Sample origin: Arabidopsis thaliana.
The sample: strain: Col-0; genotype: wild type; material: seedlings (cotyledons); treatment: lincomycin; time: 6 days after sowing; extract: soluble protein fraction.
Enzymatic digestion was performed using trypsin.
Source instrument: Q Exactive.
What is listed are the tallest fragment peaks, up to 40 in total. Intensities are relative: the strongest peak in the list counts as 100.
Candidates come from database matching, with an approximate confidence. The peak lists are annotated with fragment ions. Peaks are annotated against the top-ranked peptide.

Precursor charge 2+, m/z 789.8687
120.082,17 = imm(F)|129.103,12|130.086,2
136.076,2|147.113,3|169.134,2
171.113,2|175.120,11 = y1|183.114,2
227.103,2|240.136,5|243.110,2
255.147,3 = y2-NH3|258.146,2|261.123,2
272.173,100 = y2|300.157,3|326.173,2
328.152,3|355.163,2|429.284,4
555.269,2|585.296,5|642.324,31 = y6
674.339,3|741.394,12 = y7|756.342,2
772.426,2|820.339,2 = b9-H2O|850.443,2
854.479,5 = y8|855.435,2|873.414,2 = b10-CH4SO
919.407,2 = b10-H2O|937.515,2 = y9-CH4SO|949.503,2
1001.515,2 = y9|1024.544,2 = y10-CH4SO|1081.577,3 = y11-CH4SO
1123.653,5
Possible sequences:
1. GGFGDGSM[Oxidation]LVGPTDPR (90%)
Mass error: +5.3 ppm; Explained intensity: 72%; Bond coverage: 6 of 15; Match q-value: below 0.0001